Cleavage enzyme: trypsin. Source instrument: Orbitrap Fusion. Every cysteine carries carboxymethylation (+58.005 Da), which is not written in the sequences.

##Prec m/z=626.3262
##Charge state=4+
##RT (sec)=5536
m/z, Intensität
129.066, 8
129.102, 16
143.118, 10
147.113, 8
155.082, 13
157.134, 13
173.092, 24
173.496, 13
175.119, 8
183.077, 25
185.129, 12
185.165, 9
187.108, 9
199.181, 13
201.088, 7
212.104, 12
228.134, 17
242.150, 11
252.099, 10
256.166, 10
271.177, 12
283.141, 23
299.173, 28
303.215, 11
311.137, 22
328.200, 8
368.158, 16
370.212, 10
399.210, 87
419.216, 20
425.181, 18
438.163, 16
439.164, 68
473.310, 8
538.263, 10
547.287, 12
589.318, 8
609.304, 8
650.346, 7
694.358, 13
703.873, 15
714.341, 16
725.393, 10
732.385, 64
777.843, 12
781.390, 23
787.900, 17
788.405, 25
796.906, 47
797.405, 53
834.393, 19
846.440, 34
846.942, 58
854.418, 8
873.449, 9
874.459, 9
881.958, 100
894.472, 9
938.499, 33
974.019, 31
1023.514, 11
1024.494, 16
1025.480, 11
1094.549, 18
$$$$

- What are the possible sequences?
  EAGAGGLAIAVEGPSKAEISFEDRK
Confidence in the match: secure, 99%

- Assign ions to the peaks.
  129.066: int. AG | 129.102: y1-H2O+ | 147.113: y1+ | 155.082: int. GP | 157.134: int. LA-CO | 173.092: a2+ | 183.077: b2-H2O+ | 185.129: int. LA | 201.088: b2+ | 228.134: int. GGL | 242.150: int. GLA | 256.166: int. AIA | 299.173: int. AGGL | 303.215: y2+ | 311.137: b4-H2O+ | 368.158: b5-H2O+ | 370.212: int. GPSK | 425.181: b6-H2O+ | 538.263: b7-H2O+ | 547.287: y4+ | 609.304: b8-H2O+ | 694.358: y5+ | 703.873: y12++ | 725.393: y21+++ | 732.385: y13++ | 781.390: y6+ | 787.900: y14-H2O++ | 788.405: y14-H2O++ iso1 | 796.906: y14++ | 797.405: y14++ iso1 | 846.440: y15++ | 846.942: y15++ iso1 | 873.449: y16-NH3++ | 881.958: y16++ | 894.472: y7+ | 938.499: y17++ | 974.019: y18++ | 1023.514: y8+ | 1094.549: y9+

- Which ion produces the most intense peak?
  m/z 881.958, ion y16++, the last 16 residues (AVEGPSKAEISFEDRK), charge 2+.